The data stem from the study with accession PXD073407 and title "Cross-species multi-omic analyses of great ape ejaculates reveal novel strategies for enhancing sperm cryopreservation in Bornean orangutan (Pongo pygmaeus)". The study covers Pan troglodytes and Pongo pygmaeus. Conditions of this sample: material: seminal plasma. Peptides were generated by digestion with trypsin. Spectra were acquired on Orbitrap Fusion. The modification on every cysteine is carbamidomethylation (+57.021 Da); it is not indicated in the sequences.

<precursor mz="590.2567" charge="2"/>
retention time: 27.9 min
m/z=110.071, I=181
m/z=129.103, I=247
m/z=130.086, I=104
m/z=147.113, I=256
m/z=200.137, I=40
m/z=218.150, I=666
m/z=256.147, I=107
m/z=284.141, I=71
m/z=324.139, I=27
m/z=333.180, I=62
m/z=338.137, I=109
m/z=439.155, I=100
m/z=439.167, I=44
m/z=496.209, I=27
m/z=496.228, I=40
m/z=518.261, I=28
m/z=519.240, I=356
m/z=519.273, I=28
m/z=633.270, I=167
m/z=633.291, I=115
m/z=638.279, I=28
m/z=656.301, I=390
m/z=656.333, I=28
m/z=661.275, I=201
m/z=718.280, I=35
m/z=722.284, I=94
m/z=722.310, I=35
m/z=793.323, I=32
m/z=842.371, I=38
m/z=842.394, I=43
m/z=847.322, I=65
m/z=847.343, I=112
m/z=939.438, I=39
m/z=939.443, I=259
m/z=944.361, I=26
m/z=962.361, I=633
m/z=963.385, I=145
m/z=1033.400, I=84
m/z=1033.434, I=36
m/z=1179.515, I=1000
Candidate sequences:
1. YSSTSSFSDAK - 0.95
Bonds covered: 5 of 10
Specificity: one end was not made by the enzyme
Order taken from the database: Y1-S3, T4-S6, F7-S8
Marked peaks: 129.10 y1-H2O; 130.09 y1-NH3; 147.11 y1; 200.14 y2-H2O; 218.15 y2; 284.14 y5^2; 333.18 y3; 338.14 b3; 842.39 y8; 847.34 b8; 944.36 b9-H2O; 962.36 b9; 1033.40 b10; 1179.52 parent